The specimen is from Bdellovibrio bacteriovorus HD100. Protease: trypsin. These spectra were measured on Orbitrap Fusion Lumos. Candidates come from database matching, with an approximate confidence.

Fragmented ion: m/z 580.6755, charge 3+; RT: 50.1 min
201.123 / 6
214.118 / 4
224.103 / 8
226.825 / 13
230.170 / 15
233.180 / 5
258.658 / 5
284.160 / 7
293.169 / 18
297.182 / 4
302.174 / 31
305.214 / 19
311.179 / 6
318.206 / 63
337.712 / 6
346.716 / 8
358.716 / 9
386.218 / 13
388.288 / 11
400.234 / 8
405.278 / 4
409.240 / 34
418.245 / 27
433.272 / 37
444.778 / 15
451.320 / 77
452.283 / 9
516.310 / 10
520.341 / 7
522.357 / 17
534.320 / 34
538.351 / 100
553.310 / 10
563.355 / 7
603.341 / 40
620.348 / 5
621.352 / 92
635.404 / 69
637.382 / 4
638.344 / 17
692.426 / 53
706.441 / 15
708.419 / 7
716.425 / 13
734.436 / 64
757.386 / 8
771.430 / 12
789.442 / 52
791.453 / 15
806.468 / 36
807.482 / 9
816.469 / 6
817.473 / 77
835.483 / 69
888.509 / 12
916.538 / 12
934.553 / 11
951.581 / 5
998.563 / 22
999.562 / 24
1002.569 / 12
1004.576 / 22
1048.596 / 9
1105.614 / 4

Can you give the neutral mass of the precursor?
Taking the proton mass 1.00728 off the m/z and then multiplying by 3 gives 1739.005 Da.

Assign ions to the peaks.
internal-SL: 201.123
internal-VN: 214.118
whole tag: 305.214
y3^2+: 318.206
y4-18^2+: 337.712
y4^2+: 346.716
a1: 405.278
b1: 433.272
y1: 451.320
b2-18: 516.310
y2-18: 520.341
b2: 534.320
y2: 538.351
b3-18: 603.341
b3: 621.352
y3: 635.404
y4: 692.426
a4: 706.441
b4-18: 716.425
b4: 734.436
y5-17: 789.442
y5: 806.468
b5-18: 817.473
b5: 835.483
y6-17: 888.509
b6-18: 916.538
b6: 934.553
b7: 1048.596
b8: 1105.614

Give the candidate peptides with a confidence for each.
[TMTpro]-QTSLTVNGPSK[TMTpro]
ID confidence: 0.99

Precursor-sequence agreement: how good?
Error -1.6 ppm vs. calculated m/z 580.6764.

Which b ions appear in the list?
b1, b2, b3, b4, b5, b6, b7 and b8.

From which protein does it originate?
Large ribosomal subunit protein uL6 (rplF, Q6MJ27), residues 129 to 139.